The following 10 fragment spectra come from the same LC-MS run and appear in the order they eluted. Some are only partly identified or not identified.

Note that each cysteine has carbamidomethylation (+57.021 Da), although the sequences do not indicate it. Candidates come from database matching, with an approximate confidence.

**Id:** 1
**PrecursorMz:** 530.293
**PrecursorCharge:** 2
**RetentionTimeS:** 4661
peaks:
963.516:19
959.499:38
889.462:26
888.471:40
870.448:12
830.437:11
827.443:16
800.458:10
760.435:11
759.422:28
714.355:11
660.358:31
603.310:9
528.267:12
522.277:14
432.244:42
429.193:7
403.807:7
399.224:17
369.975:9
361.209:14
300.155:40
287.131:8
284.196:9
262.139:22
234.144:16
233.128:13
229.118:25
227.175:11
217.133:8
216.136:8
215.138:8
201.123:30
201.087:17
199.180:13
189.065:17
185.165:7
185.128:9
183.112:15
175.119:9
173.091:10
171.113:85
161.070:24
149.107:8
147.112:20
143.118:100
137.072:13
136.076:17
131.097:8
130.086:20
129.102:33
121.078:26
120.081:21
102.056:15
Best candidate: VAEVEVAVDK at M+1 (prob. 99%)
Intensity explained: 61%; Bonds covered: 9 of 9; Species: Physcomitrium patens
Peak labels:
102.056  imm. E
129.102  y1-H2O
130.086  y1-NH3
143.118  a2
147.112  y1
171.113  b2
173.091  AE-CO internal
201.087  AE internal
201.123  EV-CO internal
229.118  EV internal
262.139  y2
300.155  b3
361.209  y3
399.224  b4
432.244  y4
528.267  b5
660.358  y6
759.422  y7
870.448  y8-H2O
888.471  y8
959.499  y9

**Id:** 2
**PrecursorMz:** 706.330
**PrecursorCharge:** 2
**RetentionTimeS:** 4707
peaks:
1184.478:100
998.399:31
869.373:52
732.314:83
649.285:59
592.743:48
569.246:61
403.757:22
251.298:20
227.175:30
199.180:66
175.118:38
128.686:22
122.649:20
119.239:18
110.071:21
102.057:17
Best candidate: ILGEEHYYCAR at M+1 (prob. 99%)
Intensity explained: 79%; Bonds covered: 6 of 10
Peak labels:
110.071  imm. H
175.118  y1
199.180  a2
227.175  b2
569.246  y4
592.743  y9++
649.285  y10++
732.314  y5
869.373  y6
1184.478  y9

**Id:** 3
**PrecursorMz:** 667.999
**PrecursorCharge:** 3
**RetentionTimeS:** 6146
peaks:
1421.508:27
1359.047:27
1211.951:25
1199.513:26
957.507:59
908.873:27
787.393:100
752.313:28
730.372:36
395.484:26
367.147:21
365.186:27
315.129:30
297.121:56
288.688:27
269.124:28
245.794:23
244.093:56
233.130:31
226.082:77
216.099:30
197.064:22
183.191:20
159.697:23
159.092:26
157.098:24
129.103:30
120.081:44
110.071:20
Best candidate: ENAITSDEALNLSERPNK at M+1 (prob. 90%)
Intensity explained: 48%; Bonds covered: 5 of 17; Species: Physcomitrium patens
Peak labels:
129.103  y1-H2O
216.099  a2
226.082  b2-H2O
244.093  b2
297.121  b3-H2O
315.129  b3
730.372  y6
787.393  y14++
957.507  y8

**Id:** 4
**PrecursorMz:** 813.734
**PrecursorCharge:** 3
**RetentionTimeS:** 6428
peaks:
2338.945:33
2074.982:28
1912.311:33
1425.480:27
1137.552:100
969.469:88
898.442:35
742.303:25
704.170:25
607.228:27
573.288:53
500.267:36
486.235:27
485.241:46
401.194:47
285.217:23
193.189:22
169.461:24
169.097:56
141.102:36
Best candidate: KEESVPEVASASSPAPAPMAEEPK at M+1 (prob. 90%)
Intensity explained: 58%; Bonds covered: 6 of 23; Species: Physcomitrium patens
Peak labels:
141.102  PA-CO internal
169.097  PA internal
401.194  y7++
485.241  b9++
573.288  b5
898.442  b8
969.469  y9
1137.552  y11

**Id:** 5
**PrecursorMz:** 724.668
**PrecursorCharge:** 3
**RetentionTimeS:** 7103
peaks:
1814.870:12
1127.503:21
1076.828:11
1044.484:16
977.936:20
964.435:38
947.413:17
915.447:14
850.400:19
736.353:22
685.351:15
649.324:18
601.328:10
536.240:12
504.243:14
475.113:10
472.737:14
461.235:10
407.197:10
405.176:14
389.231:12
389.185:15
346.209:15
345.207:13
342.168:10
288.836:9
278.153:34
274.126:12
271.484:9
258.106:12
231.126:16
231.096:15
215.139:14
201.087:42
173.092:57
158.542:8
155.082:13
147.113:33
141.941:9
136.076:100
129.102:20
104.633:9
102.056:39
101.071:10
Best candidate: AEQDKLTEEYNNSLEEMK at M+1 (prob. 99%)
Intensity explained: 69%; Bonds covered: 12 of 17; Species: Physcomitrium patens
Peak labels:
101.071  imm. Q
102.056  imm. E
129.102  y1-H2O
136.076  imm. Y
147.113  y1
173.092  a2
201.087  b2
215.139  LT internal
231.096  TE internal
278.153  y2
389.185  y3-H2O
407.197  y3
536.240  y4
649.324  y5
685.351  b6
736.353  y6
850.400  y7
915.447  b8
947.413  b16++
964.435  y8
1044.484  b9
1127.503  y9

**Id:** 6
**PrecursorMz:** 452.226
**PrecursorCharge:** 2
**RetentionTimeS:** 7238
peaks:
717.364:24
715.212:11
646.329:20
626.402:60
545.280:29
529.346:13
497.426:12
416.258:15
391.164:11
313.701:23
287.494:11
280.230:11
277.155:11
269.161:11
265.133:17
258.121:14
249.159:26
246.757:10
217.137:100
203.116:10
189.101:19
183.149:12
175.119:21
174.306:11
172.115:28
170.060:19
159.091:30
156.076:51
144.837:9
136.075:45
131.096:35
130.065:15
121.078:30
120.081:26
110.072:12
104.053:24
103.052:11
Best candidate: WATPWSR (prob. 98%)
Intensity explained: 16%; Bonds covered: 4 of 6
Peak labels:
159.091  imm. W
175.119  y1
258.121  b2
545.280  y4
646.329  y5
717.364  y6

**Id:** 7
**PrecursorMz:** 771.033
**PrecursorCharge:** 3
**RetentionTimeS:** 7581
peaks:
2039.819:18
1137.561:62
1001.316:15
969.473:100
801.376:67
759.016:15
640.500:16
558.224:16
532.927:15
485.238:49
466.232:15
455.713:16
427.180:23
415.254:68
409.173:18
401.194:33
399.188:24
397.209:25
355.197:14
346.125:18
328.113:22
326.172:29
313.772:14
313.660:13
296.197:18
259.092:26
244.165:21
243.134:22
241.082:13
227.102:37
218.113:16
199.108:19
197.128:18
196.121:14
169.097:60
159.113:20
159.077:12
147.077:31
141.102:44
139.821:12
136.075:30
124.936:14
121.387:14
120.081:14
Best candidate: EESVPEVASASSPAPAPMAEEPK at M+1 (prob. 90%)
Intensity explained: 45%; Bonds covered: 6 of 22; Species: Physcomitrium patens
Peak labels:
241.082  b2-H2O
244.165  y2
259.092  b2
326.172  VPE internal
328.113  b3-H2O
346.125  b3
355.197  y3-H2O
397.209  PEVA internal
401.194  y7++
427.180  b4-H2O
485.238  y9++
558.224  PMAEE internal
801.376  y7
969.473  y9
1137.561  y11

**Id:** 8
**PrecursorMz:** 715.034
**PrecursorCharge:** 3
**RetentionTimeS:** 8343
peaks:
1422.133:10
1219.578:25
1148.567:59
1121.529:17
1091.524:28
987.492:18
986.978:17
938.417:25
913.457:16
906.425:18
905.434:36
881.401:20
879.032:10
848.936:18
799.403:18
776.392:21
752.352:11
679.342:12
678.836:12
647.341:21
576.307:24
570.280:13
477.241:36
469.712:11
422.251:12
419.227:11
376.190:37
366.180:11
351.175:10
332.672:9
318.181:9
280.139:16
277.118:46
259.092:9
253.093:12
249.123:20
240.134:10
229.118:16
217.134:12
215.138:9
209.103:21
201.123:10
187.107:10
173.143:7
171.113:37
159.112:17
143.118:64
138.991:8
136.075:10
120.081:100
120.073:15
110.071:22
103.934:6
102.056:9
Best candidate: AVFEVVAAHAPNEEYIVER (prob. 90%)
Intensity explained: 38%; Bonds covered: 6 of 18; Species: Physcomitrium patens
Peak labels:
102.056  imm. E
110.071  imm. H
120.081  imm. F
136.075  imm. Y
143.118  a2
171.113  b2
280.139  AAH internal
318.181  b3
351.175  AAHA internal
678.836  y11++
679.342  y11++ iso1
799.403  y14++
848.936  y15++
913.457  y16++
1148.567  y9

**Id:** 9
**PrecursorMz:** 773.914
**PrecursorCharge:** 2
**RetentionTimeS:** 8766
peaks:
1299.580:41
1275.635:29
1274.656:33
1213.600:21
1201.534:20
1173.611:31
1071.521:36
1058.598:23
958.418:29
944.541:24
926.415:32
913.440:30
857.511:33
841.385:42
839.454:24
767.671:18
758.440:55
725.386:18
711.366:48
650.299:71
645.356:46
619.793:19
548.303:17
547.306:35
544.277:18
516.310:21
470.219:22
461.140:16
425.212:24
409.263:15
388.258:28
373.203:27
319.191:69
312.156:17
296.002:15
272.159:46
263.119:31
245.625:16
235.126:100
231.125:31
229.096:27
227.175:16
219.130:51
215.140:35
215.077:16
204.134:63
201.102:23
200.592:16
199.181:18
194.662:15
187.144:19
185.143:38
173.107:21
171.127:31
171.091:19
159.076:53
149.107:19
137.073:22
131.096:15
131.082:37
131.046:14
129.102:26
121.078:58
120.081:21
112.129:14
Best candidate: SALTDNSVIEQALGK at M+1 (prob. 99%)
Intensity explained: 29%; Bonds covered: 11 of 14; Species: Physcomitrium patens
Peak labels:
129.102  y1-H2O
131.082  a2
159.076  b2
204.134  y2
272.159  b3
373.203  b4
388.258  y4
470.219  b5-H2O
516.310  y5
645.356  y6
758.440  y7
857.511  y8
944.541  y9
1058.598  y10
1173.611  y11
1274.656  y12

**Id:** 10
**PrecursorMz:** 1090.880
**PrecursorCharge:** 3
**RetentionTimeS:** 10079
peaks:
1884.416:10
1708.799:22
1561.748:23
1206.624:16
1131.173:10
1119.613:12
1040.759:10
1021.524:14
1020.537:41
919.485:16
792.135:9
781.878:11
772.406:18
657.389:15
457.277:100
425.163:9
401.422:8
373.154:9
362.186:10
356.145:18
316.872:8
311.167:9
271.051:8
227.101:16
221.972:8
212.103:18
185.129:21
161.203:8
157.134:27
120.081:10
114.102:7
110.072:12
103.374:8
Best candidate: AIETGWLHPSINQFNPEESVTFDTVPNVK at M+1 (prob. 55%); else AIQTGWLHPSIN[Deamidated]QFNPEESVTFDTVPNVK at M+1 (prob. 10%); else AIQTGWLHPSINQFN[Deamidated]PEESVTFDTVPNVK at M+1 (prob. 10%); else AIQTGWLHPSINQFNPEESVTFDTVPNVK at M+2 (prob. 5%)
Peak labels (top candidate):
110.072  imm. H
120.081  imm. F
157.134  a2
185.129  b2
212.103  NP internal
227.101  PE internal
356.145  PEE internal
457.277  y4
657.389  y6
772.406  y7
919.485  y8
1020.537  y9
1119.613  y10
1206.624  y11
1561.748  y14

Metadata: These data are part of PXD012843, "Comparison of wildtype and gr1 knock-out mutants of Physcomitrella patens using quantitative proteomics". In terms of species, the sample is from Physcomitrium patens. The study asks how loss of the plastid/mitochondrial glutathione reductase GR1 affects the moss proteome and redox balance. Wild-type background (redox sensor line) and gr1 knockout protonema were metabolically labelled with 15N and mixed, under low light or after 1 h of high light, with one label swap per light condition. Sample conditions: material: protonema; treatment: low light; mixed genotypes: wild type background (plastid roGFP2 sensor line) and gr1 knockout. Digest: trypsin. Which instrument and fragmentation? Q Exactive and HCD.